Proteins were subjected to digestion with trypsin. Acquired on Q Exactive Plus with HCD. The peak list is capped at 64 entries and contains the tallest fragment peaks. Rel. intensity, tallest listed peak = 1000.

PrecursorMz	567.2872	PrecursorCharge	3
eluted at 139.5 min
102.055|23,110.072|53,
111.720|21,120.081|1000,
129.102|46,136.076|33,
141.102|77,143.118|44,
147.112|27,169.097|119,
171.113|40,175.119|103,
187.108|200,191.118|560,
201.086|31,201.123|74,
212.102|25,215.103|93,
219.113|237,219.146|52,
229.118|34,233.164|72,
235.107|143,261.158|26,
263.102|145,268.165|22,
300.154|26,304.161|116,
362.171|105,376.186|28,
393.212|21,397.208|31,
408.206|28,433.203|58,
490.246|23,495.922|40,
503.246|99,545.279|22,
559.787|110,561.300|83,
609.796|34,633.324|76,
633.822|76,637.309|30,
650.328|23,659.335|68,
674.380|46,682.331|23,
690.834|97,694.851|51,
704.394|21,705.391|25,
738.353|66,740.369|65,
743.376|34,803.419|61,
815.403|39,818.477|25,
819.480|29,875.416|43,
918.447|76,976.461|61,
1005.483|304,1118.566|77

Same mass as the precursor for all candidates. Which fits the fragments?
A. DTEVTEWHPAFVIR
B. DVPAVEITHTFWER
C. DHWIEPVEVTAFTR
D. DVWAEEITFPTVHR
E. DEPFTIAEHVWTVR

B, that is, DVPAVEITHTFWER.

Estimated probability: 0.99
Peak identities: imm. F (120.081); a2 (187.108); y2 (304.161); y1 (175.119); b2 (215.103); y10++ (659.335); y5 (738.353); y7 (976.461); imm. H (110.072); y11++ (694.851); y6 (875.416); y12+++ (495.922); y12++ (743.376); y9++ (609.796); int(PAVE) (397.208); y4 (637.309); int(AVE) (300.154); imm. E (102.055); y10-H2O++ (650.328); y3 (490.246); int(VPA) (268.165); y8++ (545.279)